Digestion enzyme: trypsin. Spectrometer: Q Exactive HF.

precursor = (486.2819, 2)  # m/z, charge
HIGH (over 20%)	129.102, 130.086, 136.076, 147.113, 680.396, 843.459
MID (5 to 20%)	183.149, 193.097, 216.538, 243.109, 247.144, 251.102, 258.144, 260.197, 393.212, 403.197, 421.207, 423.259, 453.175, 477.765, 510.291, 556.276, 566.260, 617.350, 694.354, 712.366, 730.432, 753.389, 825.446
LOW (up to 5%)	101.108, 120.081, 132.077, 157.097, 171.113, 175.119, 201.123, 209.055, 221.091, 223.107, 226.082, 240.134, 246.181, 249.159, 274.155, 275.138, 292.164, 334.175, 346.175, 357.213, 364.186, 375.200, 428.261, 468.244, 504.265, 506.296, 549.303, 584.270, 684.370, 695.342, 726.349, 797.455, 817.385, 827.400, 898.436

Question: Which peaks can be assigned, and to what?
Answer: 147.113 = y1 | 260.197 = y2 | 423.259 = y3 | 510.291 = y4 | 680.396 = y6 | 843.459 = y7 | 292.164 = b2 | 549.303 = b5 | 712.366 = b6 | 825.446 = b7 | 129.102 = y1-H2O | 130.086 = y1-NH3 | 274.155 = b2-H2O | 275.138 = b2-NH3 | 694.354 = b6-H2O | 695.342 = b6-NH3 | 101.108 = a1 | 684.370 = a6 | 797.455 = a7 | 477.765 = precursor-NH3^2 | 171.113 = int(GL) | 193.097 = int(YG-CO) | 201.123 = int(LS) | 221.091 = int(YG) | 223.107 = int(SY-CO) | 240.134 = int(GLS-H2O) | 251.102 = int(SY) | 258.144 = int(GLS) | 334.175 = int(YGL) | 346.175 = int(LSY-H2O) | 364.186 = int(LSY) | 421.207 = int(YGLS) | 136.076 = imm Y

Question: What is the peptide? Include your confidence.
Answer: KYGLSYIK
How sure: near certain, 99%

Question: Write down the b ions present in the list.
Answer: b2, b5, b6 and b7.

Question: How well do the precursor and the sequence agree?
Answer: The theoretical value, m/z 486.2817, yields a relative error of +0.5 ppm.

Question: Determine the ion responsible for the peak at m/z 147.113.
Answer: The peak at m/z 147.113 is y1: the last residue (K), charge 1+.

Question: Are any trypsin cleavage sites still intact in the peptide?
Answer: Cleavage did not occur after K1; the total is 1.